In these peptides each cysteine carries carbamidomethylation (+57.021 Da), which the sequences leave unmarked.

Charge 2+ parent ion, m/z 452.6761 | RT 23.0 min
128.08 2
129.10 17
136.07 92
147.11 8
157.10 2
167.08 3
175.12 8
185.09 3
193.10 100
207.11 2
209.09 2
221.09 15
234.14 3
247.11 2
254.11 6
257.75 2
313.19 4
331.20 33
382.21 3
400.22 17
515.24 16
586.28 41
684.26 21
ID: GYADS[Phospho]PSK (confidence 99%)
PTMs: phosphorylation on S5
Formula: C35H54N9O17P
Mass error: +0.1 ppm
Backbone bonds with an ion: 4 of 7
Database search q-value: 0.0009
Precursor neutral mass: 903.338 Da
Annotated peaks: 193.10 -> a2, 136.07 -> imm Y, 586.28 -> y6-H3PO4, 331.20 -> y3, 684.26 -> y6, 400.22 -> y4-H3PO4, 129.10 -> y1-H2O, 515.24 -> y5-H3PO4, 221.09 -> b2, 147.11 -> y1, 313.19 -> y3-H2O, 185.09 -> int(PS), 234.14 -> y2, 167.08 -> int(PS-H2O), 157.10 -> int(PS-CO)

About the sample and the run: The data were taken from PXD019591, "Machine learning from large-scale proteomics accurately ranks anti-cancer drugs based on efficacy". The analysed material came from Homo sapiens. Sample details: material: cancer cell line. Cleavage enzyme: trypsin. Data were collected on Q Exactive Plus.